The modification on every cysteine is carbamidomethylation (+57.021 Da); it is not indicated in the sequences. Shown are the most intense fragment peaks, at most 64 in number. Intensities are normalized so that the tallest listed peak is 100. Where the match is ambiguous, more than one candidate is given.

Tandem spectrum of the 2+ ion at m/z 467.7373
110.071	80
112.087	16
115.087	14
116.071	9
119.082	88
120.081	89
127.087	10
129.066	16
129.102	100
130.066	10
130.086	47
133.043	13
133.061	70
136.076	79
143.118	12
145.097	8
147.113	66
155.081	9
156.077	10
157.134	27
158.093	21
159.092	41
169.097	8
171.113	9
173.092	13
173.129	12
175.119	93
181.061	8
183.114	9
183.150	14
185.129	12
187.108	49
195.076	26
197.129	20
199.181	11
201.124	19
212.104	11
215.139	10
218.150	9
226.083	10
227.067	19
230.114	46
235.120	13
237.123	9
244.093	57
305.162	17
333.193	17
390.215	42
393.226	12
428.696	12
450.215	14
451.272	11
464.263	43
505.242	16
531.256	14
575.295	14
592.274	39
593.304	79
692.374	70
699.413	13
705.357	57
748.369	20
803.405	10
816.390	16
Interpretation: TQLSDGWK - secure, 99%
Calculated mass: 933.4556 Da | Share of listed intensity explained: 27% | Cleavages seen: 6 of 7 | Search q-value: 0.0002 | Organism: Oryctolagus cuniculus | Order not fixed by the main ion series: T1-Q2
Fragment assignments: y1-H2O 129.102 | y1-NH3 130.086 | y1 147.113 | imm W 159.092 | b2-H2O 212.104 | b2 230.114 | y2 333.193 | y3 390.215 | y4 505.242 | y5 592.274 | y6 705.357 | y7-NH3 816.390

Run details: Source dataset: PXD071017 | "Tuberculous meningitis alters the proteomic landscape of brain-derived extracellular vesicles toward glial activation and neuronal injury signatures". In terms of species, the sample is from Oryctolagus cuniculus. Peptides were produced with trypsin as the protease. MS used: Orbitrap Exploris 240.